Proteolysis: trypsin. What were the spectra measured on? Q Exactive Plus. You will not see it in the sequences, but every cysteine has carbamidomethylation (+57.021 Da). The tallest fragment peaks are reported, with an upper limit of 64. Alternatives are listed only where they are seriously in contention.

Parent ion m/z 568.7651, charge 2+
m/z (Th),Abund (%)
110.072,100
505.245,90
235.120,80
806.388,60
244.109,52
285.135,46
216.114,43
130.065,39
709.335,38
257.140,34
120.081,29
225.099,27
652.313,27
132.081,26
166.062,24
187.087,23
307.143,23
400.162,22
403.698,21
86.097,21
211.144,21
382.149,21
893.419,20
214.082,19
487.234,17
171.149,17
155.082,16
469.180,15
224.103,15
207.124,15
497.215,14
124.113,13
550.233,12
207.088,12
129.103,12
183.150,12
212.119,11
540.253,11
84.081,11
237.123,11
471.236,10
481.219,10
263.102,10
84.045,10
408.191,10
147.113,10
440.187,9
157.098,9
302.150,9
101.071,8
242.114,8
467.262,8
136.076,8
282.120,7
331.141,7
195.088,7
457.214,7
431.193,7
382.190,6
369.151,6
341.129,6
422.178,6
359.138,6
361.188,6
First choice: GWSPGFPTCK
Confidence: 99%
Formula: C52H73N13O14S
Mass error: +3.1 ppm
Observed mass: 1135.516 Da
Specificity: one end was not made by the enzyme
Residues the ladder does not order: none
Peak assignments:
- y1, 147.11
- y2, 307.14
- y3, 408.19
- y4, 505.25
- y5, 652.31
- y6, 709.34
- y7, 806.39
- y7++, 403.70
- y8, 893.42
- y9++, 540.25
- b2, 244.11
- b3, 331.14
- y1-H2O, 129.10
- y4-H2O, 487.23
- a2, 216.11
- int. SPG-H2O, 224.10
- int. SPG, 242.11
- int. PGF, 302.15
- int. PTC-H2O, 341.13
- int. PTC, 359.14
- immonium K-NH3, 84.08
- immonium F, 120.08